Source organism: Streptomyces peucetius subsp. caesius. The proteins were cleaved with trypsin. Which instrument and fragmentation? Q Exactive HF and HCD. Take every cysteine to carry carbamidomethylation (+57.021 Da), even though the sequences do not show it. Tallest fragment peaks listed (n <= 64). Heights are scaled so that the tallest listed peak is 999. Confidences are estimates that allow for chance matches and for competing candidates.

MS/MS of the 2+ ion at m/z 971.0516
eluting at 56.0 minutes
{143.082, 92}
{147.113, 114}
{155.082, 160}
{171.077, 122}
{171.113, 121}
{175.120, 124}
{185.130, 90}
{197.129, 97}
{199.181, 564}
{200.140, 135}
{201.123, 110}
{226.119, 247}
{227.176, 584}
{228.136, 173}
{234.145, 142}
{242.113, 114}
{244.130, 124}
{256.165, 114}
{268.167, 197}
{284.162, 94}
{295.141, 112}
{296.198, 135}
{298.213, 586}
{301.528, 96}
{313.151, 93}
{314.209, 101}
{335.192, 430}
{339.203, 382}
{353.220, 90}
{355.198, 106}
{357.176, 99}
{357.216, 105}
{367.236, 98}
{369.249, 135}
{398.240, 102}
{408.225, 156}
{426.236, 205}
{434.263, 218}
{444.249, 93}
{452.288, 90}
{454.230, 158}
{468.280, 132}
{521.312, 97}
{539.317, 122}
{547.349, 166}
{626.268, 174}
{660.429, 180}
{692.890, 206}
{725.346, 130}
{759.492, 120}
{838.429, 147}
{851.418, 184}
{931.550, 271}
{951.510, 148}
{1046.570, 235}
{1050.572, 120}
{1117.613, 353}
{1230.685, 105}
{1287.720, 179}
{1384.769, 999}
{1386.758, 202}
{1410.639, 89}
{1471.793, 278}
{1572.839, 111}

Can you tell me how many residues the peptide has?
Peptide length = 20 residues.

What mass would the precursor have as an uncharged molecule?
The calculation (m/z − 1.00728) × 2 returns 1940.089 Da.

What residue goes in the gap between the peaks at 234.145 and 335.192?
A residue mass of 101.048, that of threonine (T), matches the observed gap of 101.047.

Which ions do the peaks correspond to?
* 1384.769 = y14
* 298.213 = b3
* 227.176 = b2
* 199.181 = a2
* 335.192 = y3
* 339.203 = int PGLA
* 1117.613 = y11
* 1471.793 = y15
* 931.550 = y9
* 226.119 = int AAT-H2O
* 1046.570 = y10
* 434.263 = y4
* 692.890 = y14 2+
* 268.167 = int PGL
* 660.429 = y6
* 1287.720 = y13
* 547.349 = y5
* 155.082 = int PG
* 454.230 = int PGLAD
* 234.145 = y2
* 369.249 = b4
* 296.198 = int LVT-H2O
* 244.130 = int AAT
* 539.317 = b6-H2O
* 171.113 = int GL
* 759.492 = y7
* 256.165 = int IAA
* 242.113 = int SPG
* 147.113 = y1
* 1572.839 = y16
* 201.123 = int VT
* 355.198 = int SPGL
* 1230.685 = y12
* 357.216 = int IAAT
* 314.209 = int LVT
* 357.176 = int ATSP
* 143.082 = int AA
* 452.288 = b5-H2O
* 185.130 = int IA

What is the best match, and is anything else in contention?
{"LIAATSPGLADGDVLLVTSK": "firm"}

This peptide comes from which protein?
Bifunctional F420 biosynthesis protein FbiB (fbiB, A0ABY6I6T9), residues 26 to 45.

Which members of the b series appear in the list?
b2, b3 and b4.